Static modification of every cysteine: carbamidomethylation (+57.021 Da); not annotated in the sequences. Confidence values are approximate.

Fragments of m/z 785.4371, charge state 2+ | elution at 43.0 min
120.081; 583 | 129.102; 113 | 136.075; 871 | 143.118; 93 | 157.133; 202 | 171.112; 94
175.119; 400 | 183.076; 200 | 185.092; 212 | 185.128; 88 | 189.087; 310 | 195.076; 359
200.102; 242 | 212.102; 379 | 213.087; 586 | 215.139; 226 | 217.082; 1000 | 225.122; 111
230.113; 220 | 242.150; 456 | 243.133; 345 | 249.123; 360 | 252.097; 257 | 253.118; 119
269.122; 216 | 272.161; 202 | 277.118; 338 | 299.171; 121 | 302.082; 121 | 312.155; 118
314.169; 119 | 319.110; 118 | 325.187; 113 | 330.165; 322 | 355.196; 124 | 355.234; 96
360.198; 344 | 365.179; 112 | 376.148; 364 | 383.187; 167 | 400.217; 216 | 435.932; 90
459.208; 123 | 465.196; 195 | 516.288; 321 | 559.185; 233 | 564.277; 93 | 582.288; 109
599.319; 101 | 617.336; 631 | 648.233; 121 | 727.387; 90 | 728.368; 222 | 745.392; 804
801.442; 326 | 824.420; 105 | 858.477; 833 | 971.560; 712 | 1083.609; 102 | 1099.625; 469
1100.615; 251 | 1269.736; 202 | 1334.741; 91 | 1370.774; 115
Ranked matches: {"AQTGLQILQTGVGQR": "confident, 99%"}
Modifications: none
Formula: C66H116N22O22
Cleavages seen: 10 of 14
Source protein: Receptor-type tyrosine-protein phosphatase-like N (PTPRN, Q16849)
Position in protein: 543-557
Order taken from the database: A1-Q2, G4-L5, G11-V12, G13-Q14
Marked peaks:
ion	m/z
y1 +R	175.12
y3 +GQ	360.20
y5 +GV	516.29
y6 +T	617.34
y7 +Q	745.39
y8 +L	858.48
y9 +I	971.56
y10 +Q	1099.63
y12 +GL	1269.74
y13 +T	1370.77
b2 +AQ	200.10
b6	599.32
y7-H2O	727.39
y7-NH3	728.37
b2-NH3	183.08
b6-NH3	582.29
internal TGL	272.16
internal GLQ	299.17
internal LQI	355.23
internal QTGL	400.22

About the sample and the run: This one is from Homo sapiens. Fragmentation was carried out by HCD.